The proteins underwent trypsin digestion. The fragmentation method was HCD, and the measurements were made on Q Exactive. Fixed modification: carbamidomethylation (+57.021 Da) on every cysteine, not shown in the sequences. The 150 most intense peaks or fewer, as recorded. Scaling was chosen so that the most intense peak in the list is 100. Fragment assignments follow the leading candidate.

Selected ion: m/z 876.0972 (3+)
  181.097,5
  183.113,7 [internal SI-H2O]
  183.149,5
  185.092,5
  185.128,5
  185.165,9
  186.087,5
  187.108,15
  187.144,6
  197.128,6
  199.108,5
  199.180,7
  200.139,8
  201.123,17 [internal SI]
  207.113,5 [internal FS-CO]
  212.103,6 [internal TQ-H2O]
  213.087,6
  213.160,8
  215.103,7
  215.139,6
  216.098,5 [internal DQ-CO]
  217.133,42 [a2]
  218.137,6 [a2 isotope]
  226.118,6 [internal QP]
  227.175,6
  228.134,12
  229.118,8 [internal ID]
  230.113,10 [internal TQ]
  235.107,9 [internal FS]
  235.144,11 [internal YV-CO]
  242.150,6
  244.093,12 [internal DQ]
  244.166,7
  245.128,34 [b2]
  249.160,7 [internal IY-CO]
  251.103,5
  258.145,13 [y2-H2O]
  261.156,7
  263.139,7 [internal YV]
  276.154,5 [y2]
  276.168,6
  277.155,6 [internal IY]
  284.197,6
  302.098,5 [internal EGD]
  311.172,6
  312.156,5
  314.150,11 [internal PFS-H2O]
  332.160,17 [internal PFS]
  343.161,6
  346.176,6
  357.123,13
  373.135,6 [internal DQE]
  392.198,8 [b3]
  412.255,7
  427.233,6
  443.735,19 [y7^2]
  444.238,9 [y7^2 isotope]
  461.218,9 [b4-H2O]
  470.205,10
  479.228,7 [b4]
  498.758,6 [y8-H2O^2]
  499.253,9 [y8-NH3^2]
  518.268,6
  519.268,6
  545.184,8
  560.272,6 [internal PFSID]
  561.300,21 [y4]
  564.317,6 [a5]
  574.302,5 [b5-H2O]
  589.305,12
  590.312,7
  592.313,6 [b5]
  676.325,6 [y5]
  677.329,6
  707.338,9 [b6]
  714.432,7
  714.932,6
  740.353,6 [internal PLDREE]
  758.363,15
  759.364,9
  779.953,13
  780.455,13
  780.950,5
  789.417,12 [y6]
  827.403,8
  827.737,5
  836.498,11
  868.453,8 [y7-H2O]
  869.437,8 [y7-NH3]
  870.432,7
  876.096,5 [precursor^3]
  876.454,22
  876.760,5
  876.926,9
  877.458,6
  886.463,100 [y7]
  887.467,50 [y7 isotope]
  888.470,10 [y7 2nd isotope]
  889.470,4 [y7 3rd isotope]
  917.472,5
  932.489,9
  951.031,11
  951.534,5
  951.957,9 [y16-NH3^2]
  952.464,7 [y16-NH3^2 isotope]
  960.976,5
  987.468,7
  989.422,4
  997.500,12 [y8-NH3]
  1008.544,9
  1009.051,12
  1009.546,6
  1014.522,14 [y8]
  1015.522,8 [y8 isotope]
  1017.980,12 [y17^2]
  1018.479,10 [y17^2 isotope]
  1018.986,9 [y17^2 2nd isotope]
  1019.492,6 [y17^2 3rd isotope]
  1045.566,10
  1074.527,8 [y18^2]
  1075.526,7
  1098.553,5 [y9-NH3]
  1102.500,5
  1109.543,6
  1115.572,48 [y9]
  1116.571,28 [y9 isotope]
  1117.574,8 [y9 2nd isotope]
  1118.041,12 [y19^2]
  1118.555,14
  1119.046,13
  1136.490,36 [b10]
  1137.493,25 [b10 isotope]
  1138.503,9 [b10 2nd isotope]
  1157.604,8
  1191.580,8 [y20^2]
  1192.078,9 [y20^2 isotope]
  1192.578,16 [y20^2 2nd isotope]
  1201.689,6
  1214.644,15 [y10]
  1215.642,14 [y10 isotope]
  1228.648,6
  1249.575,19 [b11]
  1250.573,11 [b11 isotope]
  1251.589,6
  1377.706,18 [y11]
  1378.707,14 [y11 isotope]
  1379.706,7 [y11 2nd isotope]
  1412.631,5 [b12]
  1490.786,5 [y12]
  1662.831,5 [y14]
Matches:
1) FPFSIDQEGDIYVTQPLDREEK 99%
PTMs: none; Molecular formula: C118H176N28O40; Calculated monoisotopic mass: 2625.2599 Da; Precursor mass error: +3.8 ppm; Intensity explained: 64%; Precursor neutral mass: 2625.270 Da; Order taken from the database: F1-P2, Q7-E8, G9-D10, R19-E20, E21-K22